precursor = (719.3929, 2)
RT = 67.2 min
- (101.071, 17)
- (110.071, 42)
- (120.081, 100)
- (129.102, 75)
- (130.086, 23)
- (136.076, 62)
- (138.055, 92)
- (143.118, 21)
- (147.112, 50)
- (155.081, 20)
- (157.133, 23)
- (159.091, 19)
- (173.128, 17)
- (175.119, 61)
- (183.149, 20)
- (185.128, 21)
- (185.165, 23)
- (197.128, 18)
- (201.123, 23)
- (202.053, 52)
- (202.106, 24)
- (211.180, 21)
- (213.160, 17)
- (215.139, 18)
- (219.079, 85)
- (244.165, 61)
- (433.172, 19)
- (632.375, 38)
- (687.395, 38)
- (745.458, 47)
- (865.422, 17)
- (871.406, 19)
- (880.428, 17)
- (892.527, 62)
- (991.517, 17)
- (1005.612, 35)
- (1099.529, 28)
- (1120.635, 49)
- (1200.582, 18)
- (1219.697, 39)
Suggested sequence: AM[Oxidation]VDLFLSELRK [firm]
PTMs: oxidation on M2; Elemental formula: C64H108N16O19S; Intensity explained: 47%; Backbone bonds with an ion: 7 of 11; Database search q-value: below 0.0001; From protein: Myosin XVB (Myo15b, I7HPW8); Precursor neutral mass: 1436.771 Da; Residues whose order the peaks leave open: A1-M2, S8-R11
Assigned peaks: [(120.081, "immonium F"), (219.079, "b2"), (129.102, "y1-H2O"), (892.527, "y7"), (147.112, "y1"), (1120.635, "y9"), (745.458, "y6"), (1219.697, "y10"), (632.375, "y5"), (687.395, "parent-CH4SO^2"), (1005.612, "y8"), (130.086, "y1-NH3"), (155.081, "b2-CH4SO"), (433.172, "b4")]

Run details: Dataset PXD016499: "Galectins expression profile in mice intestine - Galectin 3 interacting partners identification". Sample organism: Mus musculus. Recorded for this sample: strain: C57BL/6; material: jejunum enterocytes. Proteins were subjected to digestion with trypsin. Ions fragmented via HCD.